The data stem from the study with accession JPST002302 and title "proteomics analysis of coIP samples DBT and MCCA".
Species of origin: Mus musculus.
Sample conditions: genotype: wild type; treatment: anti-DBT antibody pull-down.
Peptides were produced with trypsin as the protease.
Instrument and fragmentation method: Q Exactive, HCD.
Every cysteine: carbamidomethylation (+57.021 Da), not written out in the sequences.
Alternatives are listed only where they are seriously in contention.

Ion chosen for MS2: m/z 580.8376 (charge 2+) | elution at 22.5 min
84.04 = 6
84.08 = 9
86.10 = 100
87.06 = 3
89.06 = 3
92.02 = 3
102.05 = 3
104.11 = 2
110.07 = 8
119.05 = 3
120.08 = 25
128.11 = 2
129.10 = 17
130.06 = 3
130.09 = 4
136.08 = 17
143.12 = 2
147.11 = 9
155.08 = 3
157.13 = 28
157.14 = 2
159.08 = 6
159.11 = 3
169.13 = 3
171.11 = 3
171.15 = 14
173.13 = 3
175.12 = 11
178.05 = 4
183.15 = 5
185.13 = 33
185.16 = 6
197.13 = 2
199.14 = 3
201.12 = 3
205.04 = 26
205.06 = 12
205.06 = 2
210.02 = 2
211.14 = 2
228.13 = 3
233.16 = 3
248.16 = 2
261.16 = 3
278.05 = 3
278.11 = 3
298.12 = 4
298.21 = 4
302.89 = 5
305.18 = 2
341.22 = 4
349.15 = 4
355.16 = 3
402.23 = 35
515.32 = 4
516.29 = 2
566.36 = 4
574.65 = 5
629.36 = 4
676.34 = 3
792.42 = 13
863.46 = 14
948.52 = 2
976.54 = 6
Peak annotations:
imm(K-NH3)	84.08
imm(L/I)	86.10
imm(N)	87.06
y1-H2O	129.10
y1-NH3	130.09
imm(Y)	136.08
y1	147.11
PG internal	155.08
a2	157.13
GT internal	159.08
LP-CO internal	183.15
b2	185.13
LP internal	211.14
NL internal	228.13
y2	248.16
YN internal	278.11
b3	298.21
y3	305.18
AYN internal	349.15
y4	402.23
y5	515.32
y6	629.36
y7	792.42
y8	863.46
y9	976.54
Leading candidate: IAIAYNLPGTK, 99%
Mods: none; Matched intensity: 62%; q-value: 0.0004; From protein: Pentatricopeptide repeat-containing protein 2, mitochondrial (Ptcd2, Q8R3K3); Measured neutral mass: 1159.661 Da; Residues the ladder does not order: I1-A2